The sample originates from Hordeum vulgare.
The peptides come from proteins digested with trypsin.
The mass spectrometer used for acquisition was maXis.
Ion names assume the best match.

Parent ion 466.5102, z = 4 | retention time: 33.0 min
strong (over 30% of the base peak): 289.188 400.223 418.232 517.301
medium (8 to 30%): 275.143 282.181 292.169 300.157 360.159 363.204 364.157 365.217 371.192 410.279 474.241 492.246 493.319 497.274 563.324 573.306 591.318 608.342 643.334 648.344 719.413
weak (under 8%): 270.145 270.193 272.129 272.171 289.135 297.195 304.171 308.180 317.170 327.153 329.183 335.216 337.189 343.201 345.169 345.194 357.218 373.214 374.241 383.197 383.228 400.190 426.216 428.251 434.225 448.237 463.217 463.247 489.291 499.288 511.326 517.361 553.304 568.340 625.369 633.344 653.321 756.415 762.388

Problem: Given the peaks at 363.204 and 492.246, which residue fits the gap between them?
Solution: Spacing 129.042 -> glutamate (E), residue mass 129.043.

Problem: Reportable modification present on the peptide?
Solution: Nope.

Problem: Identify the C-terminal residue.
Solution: K (lysine).

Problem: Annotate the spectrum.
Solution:
  289.188 y3
  418.232 y4
  517.301 y5
  648.344 y6
  762.388 y7
  292.169 b2
  363.204 b3
  492.246 b4
  591.318 b5
  719.413 b6
  608.342 b11++
  400.223 y4-H2O
  499.288 y5-H2O
  275.143 b2-NH3
  345.194 b3-H2O
  474.241 b4-H2O
  573.306 b5-H2O
  563.324 a5
  282.181 PAL internal
  297.195 KPA internal
  300.157 AEV internal
  329.183 LTN internal
  357.218 EVK internal
  360.159 MVE internal
  371.192 VEAA internal
  383.228 PALT internal
  410.279 KPAL internal
  428.251 AEVK internal
  497.274 PALTN internal

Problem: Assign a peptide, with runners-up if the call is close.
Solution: KYAEVKPALTNMVEAAK
Probability: 0.99